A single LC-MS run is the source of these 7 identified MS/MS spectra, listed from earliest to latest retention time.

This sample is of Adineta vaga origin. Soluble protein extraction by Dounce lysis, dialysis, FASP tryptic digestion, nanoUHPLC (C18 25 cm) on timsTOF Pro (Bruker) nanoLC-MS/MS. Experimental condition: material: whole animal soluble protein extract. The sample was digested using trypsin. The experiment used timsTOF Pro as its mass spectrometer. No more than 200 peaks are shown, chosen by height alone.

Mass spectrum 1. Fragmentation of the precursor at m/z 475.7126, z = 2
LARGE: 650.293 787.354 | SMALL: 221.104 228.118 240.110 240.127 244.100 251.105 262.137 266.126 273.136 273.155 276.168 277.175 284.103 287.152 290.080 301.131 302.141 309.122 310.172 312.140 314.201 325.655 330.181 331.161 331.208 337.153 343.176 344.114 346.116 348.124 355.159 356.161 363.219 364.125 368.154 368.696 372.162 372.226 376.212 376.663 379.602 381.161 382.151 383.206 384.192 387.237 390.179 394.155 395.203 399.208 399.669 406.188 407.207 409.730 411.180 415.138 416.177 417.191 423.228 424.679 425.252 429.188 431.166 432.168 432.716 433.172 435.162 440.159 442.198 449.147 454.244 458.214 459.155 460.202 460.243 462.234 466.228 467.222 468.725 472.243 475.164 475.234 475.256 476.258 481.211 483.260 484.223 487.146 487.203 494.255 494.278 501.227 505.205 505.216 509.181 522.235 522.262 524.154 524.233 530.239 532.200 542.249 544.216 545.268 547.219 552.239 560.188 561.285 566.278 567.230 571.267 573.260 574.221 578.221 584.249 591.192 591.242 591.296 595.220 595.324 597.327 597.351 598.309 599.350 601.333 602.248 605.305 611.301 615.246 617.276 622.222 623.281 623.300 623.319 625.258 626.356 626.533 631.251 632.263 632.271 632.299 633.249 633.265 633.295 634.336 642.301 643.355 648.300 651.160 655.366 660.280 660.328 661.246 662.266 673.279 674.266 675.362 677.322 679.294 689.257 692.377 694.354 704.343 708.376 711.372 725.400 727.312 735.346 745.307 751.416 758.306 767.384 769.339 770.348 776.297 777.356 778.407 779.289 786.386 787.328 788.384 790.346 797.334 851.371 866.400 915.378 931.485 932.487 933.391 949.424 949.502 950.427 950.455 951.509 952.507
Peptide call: YHQDMTR - confident
Order not fixed by the main ion series: T6-R7
Peaks accounted for: 650.293 y5; 787.354 y6; 301.131 b2; 407.207 y3; 522.235 y4; 633.265 y5-NH3; 273.136 a2; 429.188 b3; 769.339 y6-H2O; 390.179 y3-NH3; 276.168 y2; 505.205 y4-NH3; 266.126 int(HQ); 325.655 y5^2; 770.348 y6-H2O isotope; 411.180 b3-H2O; 348.124 int(DMT); 544.216 b4

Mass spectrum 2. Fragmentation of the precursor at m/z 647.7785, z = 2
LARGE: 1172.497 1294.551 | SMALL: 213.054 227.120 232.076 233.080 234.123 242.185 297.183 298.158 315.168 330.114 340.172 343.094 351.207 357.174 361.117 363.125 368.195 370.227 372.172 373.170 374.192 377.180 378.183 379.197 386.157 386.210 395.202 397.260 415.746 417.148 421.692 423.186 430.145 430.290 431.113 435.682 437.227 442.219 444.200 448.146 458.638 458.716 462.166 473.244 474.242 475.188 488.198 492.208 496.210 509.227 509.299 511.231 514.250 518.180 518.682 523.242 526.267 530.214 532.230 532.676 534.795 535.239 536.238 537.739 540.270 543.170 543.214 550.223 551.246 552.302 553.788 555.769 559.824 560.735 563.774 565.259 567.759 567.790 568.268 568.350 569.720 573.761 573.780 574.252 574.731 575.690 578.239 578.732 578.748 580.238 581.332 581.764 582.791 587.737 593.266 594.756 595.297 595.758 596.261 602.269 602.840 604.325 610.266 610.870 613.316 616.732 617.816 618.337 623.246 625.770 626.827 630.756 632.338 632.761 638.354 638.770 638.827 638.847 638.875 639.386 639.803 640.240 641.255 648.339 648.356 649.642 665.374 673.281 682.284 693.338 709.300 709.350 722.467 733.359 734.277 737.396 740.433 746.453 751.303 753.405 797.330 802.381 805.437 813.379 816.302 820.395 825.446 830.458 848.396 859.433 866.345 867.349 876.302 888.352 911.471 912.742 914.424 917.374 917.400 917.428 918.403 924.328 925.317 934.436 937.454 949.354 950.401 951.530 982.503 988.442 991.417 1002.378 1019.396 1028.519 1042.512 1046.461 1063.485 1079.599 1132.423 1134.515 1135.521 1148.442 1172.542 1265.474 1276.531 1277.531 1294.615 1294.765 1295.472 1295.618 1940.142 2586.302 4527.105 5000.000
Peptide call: C(+57.02)AENSDRWEK - fairly confident
Order not fixed by the main ion series: R7-W8
Peaks accounted for: 1294.551 precursor; 1063.485 y8; 934.436 y7; 638.770 precursor-H2O^2; 618.337 y4; 820.395 y6; 1135.521 y9 isotope; 733.359 y5; 1134.515 y9; 1148.442 b9; 1046.461 y8-NH3; 361.117 b3; 232.076 b2; 523.242 y8-H2O^2; 1002.378 b8-NH3; 802.381 y6-H2O; 1019.396 b8; 458.716 y7-H2O^2; 567.759 y9^2

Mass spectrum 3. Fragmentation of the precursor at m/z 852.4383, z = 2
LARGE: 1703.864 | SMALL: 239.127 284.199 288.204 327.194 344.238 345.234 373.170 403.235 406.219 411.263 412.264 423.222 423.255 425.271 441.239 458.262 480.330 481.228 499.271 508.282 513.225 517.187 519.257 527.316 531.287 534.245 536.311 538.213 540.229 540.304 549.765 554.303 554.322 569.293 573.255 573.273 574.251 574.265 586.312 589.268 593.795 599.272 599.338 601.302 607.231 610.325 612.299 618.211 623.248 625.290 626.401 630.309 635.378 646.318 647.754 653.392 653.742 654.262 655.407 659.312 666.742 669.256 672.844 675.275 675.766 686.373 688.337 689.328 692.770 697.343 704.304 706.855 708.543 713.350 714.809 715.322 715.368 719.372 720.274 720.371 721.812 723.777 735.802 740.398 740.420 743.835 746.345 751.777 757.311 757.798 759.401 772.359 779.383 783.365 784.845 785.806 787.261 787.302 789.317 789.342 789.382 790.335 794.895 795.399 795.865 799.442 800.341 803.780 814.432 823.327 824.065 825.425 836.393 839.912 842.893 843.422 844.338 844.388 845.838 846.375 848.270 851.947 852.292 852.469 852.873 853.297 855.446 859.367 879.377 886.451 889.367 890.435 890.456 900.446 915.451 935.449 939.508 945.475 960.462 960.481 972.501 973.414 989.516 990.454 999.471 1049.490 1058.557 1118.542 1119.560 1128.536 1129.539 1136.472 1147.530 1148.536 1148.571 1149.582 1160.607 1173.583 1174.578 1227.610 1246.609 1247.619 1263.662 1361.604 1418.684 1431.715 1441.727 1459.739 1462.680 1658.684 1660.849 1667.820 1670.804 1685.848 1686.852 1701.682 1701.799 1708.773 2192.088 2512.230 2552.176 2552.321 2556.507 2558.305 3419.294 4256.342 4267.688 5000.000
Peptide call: KLTDQEVMIDNEIR - fairly confident
Order not fixed by the main ion series: K1-L2, T3-D4, Q5-E6, N11-E12, I13-R14
Peaks accounted for: 1703.864 precursor; 890.435 y7; 646.318 y5; 458.262 b4; 759.401 y6; 531.287 y4; 989.516 y8; 814.432 b7; 1173.583 b10; 945.475 b8; 1246.609 y10; 1247.619 y10 isotope; 1462.680 y12; 715.368 b6; 288.204 y2; 779.383 y13-H2O^2; 1058.557 b9; 441.239 b4-NH3; 569.293 b5-NH3; 1174.578 b10 isotope

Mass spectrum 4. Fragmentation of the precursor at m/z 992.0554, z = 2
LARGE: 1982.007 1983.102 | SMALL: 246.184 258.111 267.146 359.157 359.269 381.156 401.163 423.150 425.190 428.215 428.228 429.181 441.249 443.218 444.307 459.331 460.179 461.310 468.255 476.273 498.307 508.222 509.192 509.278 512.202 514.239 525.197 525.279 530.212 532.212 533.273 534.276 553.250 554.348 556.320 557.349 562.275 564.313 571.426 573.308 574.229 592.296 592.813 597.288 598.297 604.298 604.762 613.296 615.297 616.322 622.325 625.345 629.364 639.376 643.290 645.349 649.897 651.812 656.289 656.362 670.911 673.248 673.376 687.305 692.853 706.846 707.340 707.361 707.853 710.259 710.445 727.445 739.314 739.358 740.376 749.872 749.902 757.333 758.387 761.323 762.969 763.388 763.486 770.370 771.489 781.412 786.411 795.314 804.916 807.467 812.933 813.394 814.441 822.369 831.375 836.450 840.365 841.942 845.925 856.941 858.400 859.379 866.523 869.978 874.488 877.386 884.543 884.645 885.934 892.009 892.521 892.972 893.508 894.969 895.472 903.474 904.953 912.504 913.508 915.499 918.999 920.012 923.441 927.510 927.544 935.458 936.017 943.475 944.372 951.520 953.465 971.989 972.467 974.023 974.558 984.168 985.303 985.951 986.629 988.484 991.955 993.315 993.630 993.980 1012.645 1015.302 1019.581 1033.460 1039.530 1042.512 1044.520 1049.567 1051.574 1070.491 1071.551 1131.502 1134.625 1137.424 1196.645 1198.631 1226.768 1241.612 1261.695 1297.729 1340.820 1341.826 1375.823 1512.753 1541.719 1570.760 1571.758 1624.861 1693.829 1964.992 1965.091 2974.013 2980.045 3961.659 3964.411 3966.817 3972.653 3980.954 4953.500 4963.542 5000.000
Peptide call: EAEEALNTLKPSELVIVK - fairly confident
Order not fixed by the main ion series: S12-E13
Peaks accounted for: 1983.102 precursor; 884.543 y8; 1624.861 b15; 530.212 b5; 812.933 b15^2; 643.290 b6; 1012.645 y9; 840.365 b8-H2O; 866.523 y8-H2O; 763.388 b14^2; 953.465 b9-H2O; 359.269 y3; 246.184 y2; 1341.826 y12 isotope; 757.333 b7; 762.969 y14^2; 512.202 b5-H2O; 1226.768 y11; 918.999 b17^2; 1196.645 b11; 1340.820 y12; 927.544 y17^2; 727.445 y13^2; 670.911 y12^2; 858.400 b8; 892.009 y16^2; 498.307 y9-NH3^2; 571.426 y5; 706.846 b13^2

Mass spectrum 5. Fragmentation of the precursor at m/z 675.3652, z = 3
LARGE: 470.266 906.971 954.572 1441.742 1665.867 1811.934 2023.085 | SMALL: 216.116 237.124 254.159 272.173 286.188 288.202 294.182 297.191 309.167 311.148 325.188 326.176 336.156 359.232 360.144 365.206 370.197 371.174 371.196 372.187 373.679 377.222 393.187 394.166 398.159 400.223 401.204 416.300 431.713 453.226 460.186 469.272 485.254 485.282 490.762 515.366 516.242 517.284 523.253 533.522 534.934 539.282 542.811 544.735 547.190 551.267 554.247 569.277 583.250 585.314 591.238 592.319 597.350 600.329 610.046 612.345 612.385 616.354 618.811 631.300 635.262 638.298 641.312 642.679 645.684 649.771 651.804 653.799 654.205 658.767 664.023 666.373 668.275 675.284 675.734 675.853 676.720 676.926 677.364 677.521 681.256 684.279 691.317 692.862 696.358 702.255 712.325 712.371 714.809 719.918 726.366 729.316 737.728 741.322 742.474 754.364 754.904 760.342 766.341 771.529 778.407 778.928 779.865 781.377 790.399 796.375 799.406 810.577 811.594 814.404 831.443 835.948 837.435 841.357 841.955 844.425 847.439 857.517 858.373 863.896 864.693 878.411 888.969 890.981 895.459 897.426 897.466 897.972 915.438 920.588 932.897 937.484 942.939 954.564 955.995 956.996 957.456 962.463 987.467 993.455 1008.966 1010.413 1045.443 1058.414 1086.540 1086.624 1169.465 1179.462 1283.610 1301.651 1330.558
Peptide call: LVEQLGWDEPDINVLKR - confident
Order not fixed by the main ion series: W7-E9, D11-N13, L15-R17
Peaks accounted for: 1441.742 y12; 954.572 y8; 1665.867 y14-NH3; 1811.934 y15; 470.266 b4; 897.466 y15-H2O^2; 712.371 y12-H2O^2; 692.862 y11^2; 416.300 y3; 485.254 int(QLGW); 453.226 b4-NH3; 469.272 y8-NH3^2; 539.282 int(PDINV); 841.955 y14^2; 955.995 y16^2; 897.972 y15-H2O^2 isotope; 286.188 y2-NH3; 515.366 y4; 612.385 y5-NH3; 857.517 y7

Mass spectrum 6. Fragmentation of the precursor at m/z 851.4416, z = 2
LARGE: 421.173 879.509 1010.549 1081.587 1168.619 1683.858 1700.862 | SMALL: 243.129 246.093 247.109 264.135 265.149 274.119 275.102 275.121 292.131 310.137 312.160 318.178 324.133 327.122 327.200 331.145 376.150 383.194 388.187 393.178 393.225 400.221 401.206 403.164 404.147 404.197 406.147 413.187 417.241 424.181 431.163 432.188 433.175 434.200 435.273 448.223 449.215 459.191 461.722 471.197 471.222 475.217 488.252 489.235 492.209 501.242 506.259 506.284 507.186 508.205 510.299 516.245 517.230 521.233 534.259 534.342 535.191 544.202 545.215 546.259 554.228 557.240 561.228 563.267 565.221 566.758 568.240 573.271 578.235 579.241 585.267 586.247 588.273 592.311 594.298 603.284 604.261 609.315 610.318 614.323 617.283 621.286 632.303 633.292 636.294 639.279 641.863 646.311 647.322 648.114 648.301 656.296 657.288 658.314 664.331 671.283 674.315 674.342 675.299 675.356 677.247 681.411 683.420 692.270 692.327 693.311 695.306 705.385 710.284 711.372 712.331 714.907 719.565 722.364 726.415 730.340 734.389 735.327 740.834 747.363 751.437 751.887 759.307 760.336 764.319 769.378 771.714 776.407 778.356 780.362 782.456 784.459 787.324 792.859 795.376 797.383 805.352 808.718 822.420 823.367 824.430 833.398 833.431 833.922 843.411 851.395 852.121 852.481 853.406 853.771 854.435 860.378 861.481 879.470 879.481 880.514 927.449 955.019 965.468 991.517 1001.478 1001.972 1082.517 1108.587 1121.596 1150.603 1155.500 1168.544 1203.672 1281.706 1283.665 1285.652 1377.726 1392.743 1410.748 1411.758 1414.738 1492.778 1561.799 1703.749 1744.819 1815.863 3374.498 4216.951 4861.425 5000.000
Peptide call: QYEISAMPTFVFIR - confident
Order not fixed by the main ion series: Q1-Y2, F12-R14
Peaks accounted for: 879.509 y7; 1168.619 y10; 1010.549 y8; 421.173 b3; 1081.587 y9; 404.147 b3-NH3; 1281.706 y11; 674.315 b6-H2O; 692.327 b6; 823.367 b7; 534.259 b4; 292.131 b2; 517.230 b4-NH3; 604.261 b5-NH3; 403.164 b3-H2O; 516.245 b4-H2O; 1410.748 y12; 264.135 a2; 675.299 b6-NH3; 435.273 y3; 603.284 b5-H2O; 805.352 b7-H2O; 275.102 b2-NH3; 506.259 a4; 621.286 b5; 782.456 y6; 664.331 a6; 592.311 int(PTFVF); 534.342 y4; 681.411 y5; 880.514 y7 isotope; 274.119 b2-H2O; 1168.544 b10; 1150.603 y10-H2O; 1411.758 y12 isotope; 1392.743 y12-H2O; 393.178 a3; 401.206 int(EISA); 795.376 a7

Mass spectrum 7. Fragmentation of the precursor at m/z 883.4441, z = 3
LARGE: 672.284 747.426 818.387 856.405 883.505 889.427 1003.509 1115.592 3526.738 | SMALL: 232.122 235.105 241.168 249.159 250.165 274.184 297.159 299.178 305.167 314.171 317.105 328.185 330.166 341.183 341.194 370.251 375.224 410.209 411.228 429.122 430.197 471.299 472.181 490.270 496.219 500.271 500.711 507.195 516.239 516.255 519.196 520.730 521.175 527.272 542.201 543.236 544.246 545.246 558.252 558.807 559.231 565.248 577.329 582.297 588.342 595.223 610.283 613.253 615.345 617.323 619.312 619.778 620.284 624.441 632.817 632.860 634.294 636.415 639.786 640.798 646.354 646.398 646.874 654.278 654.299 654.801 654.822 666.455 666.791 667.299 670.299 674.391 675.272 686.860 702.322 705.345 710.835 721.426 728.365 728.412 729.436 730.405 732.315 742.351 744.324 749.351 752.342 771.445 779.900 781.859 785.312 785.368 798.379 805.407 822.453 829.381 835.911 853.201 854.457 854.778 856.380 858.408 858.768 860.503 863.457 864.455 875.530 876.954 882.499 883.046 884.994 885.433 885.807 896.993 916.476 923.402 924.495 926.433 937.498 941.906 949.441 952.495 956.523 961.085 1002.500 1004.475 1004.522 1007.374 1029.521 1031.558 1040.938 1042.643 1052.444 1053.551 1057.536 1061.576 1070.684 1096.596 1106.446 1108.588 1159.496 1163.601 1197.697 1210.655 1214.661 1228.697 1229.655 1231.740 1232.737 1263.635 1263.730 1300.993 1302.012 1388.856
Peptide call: (+42.01)-ALSNDELAC(+57.02)VYAALILADDNVDIK - confident
Order not fixed by the main ion series: A1-S3, N4-D5, C9-L14, N20-V21, D22-K24
Peaks accounted for: 889.427 y8; 818.387 y7; 672.284 b6; 856.405 b8; 1115.592 y10; 1002.500 y9; 588.342 y5; 785.368 b7; 375.224 y3; 430.197 int(LSND); 314.171 b3; 1210.655 y11-H2O; 328.185 int(VDI); 543.236 b5; 654.278 b6-H2O; 1053.551 y19^2; 410.209 b4-H2O